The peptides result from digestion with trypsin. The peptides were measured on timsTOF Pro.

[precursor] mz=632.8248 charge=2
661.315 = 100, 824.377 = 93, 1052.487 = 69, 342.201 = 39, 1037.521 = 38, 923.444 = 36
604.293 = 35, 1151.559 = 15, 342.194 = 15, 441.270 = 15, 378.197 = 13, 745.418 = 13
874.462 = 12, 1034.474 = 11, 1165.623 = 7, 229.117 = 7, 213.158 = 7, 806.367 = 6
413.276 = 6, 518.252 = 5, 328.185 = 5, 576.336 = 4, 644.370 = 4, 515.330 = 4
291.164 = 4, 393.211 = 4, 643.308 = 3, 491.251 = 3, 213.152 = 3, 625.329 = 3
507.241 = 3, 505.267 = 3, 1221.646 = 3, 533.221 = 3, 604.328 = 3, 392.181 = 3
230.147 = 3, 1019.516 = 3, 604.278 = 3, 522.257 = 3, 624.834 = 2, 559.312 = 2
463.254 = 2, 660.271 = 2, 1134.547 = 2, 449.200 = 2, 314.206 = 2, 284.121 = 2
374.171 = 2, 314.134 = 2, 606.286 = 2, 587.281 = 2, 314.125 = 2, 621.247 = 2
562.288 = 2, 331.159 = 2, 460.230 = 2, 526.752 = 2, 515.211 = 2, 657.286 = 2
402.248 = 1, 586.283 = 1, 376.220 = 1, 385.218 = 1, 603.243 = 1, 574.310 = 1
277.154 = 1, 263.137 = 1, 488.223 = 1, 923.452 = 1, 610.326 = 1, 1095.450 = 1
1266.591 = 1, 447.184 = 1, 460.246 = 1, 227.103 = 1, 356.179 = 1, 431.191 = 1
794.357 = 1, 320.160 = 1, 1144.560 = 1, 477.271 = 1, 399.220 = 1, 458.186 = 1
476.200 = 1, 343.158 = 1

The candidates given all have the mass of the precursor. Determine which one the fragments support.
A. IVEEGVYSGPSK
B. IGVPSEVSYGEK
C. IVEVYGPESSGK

Option C, IVEVYGPESSGK. Matched b and y ions by option: 6 for A, 1 for B and 15 for C.

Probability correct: 99%
Peak labels: 213.158 b2, 227.103 int PE, 229.117 int VE, 263.137 int VY, 284.121 int GPE, 291.164 y3, 314.134 int PES, 314.206 a3, 320.160 int VYG, 328.185 int VEV, 331.159 y7^2+, 342.201 b3, 374.171 int EVY-H2O, 378.197 y4, 392.181 int EVY, 413.276 a4, 441.270 b4, 447.184 int YGPE, 449.200 int EVYG, 458.186 int PESSG, 491.251 int VEVY, 507.241 y5, 526.752 y10^2+, 576.336 a5, 586.283 y6-H2O, 604.293 y6, 604.328 b5, 643.308 y7-H2O, 661.315 y7, 806.367 y8-H2O, 824.377 y8, 923.444 y9, 1034.474 y10-H2O, 1052.487 y10, 1151.559 y11